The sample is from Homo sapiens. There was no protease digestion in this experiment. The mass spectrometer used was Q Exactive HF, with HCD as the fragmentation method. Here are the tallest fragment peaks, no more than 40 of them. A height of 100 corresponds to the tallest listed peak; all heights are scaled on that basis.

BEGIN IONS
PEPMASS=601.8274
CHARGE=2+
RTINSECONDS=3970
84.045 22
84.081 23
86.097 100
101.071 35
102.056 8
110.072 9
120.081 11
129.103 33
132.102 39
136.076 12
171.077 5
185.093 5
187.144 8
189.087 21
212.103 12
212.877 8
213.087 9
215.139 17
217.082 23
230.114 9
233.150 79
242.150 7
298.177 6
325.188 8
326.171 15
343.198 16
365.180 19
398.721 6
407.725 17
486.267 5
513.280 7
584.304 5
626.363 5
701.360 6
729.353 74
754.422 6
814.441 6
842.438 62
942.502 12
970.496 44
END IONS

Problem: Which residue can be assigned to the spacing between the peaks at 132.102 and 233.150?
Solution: Gap 101.048: threonine (T), residue mass 101.048.

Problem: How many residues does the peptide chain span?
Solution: 10 residues in total.

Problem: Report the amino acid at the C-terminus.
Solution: Leucine or isoleucine (L/I)

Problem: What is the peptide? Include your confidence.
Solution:
1. SELRNEIQTL: confident, 99%

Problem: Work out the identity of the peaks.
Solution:
- y1, 132.102
- y2, 233.150
- b2, 217.082
- b4, 486.267
- b6, 729.353
- b6²⁺, 365.180
- b7, 842.438
- b8, 970.496
- y2-H2O, 215.139
- y3-H2O, 343.198
- a2, 189.087
- a6, 701.360
- a7, 814.441
- a8, 942.502
- internal QT-H2O, 212.103
- internal QT, 230.114
- internal IQ, 242.150
- internal ELRN, 513.280
- immonium E-H2O, 84.045
- immonium L/I, 86.097
- immonium Q, 101.071
- immonium E, 102.056